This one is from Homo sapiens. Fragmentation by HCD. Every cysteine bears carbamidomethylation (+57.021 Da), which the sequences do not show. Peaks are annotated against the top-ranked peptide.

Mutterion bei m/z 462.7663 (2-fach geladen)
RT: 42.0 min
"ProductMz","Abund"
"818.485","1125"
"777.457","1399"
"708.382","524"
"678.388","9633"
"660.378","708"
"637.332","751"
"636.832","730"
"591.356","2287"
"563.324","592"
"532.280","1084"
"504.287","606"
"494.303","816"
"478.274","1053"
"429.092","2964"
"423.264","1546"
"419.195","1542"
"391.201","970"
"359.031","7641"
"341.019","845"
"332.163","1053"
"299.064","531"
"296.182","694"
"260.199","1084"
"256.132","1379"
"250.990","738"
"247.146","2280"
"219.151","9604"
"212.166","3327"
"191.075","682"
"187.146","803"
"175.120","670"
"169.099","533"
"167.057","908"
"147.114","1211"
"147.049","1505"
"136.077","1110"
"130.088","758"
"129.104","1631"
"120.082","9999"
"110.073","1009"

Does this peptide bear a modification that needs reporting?
No, none to report.

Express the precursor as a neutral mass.
M = (m/z − 1.00728) × 2 = 923.518 Da.

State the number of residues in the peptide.
Peptide length = 8 residues.

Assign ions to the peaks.
147.114  y1 +K
260.199  y2 +L
423.264  y3 +Y
494.303  y4 +A
591.356  y5 +P
296.182  y5 2+
678.388  y6 +S
777.457  y7 +V
247.146  b2 +FV
129.104  y1-H2O
130.088  y1-NH3
660.378  y6-H2O
219.151  a2
169.099  PA internal
256.132  SPA internal
332.163  PAY internal
419.195  SPAY internal
120.082  immonium F
136.077  immonium Y

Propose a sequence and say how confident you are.
1. FVSPAYLK 0.99